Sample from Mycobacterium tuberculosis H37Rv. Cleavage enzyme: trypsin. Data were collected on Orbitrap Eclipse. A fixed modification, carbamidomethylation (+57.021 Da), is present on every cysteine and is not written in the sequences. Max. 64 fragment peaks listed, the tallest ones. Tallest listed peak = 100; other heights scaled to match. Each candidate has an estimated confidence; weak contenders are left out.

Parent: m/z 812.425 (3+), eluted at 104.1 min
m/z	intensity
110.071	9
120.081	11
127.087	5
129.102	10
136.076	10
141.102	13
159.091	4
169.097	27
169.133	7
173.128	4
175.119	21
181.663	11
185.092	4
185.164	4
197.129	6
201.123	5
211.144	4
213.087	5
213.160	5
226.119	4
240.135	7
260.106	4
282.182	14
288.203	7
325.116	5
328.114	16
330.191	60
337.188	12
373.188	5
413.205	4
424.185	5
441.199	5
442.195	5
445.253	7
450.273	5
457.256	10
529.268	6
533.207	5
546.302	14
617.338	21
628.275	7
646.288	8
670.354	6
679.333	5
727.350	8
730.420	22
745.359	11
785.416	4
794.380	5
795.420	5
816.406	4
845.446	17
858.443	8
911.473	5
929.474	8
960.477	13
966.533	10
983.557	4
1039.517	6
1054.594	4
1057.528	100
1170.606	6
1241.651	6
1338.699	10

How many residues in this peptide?
Residues: 24.

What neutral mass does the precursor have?
The value is 2434.253 Da, the product of (m/z − 1.00728) and 3.

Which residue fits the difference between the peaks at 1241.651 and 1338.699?
The match is proline (P): gap 97.048, residue mass 97.053.

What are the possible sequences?
  DGTCVLVIAPAPALPDDLATAAQR | 0.99

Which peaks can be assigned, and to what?
m/z 141.102: internal AP-CO
m/z 169.097: internal AP
m/z 175.119: y1+
m/z 185.092: internal PD-CO
m/z 185.164: internal VL-CO
m/z 211.144: internal LP
m/z 213.087: internal PD
m/z 213.160: internal VL
m/z 240.135: internal APA
m/z 260.106: internal CV
m/z 282.182: internal IAP
m/z 328.114: internal PDD
m/z 337.188: internal APAP
m/z 441.199: internal LPDD
m/z 445.253: y4+
m/z 450.273: internal PAPAL
m/z 529.268: y10++
m/z 533.207: b5+
m/z 546.302: y5+
m/z 617.338: y6+
m/z 628.275: b6-H2O+
m/z 646.288: b6+
m/z 727.350: b7-H2O+
m/z 730.420: y7+
m/z 745.359: b7+
m/z 845.446: y8+
m/z 858.443: b8+
m/z 911.473: b9-H2O+
m/z 929.474: b9+
m/z 960.477: y9+
m/z 1039.517: y10-H2O+
m/z 1057.528: y10+
m/z 1170.606: y11+
m/z 1241.651: y12+
m/z 1338.699: y13+

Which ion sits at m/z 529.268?
That peak, m/z 529.268, is y10++: the last 10 residues (PDDLATAAQR), charge 2+.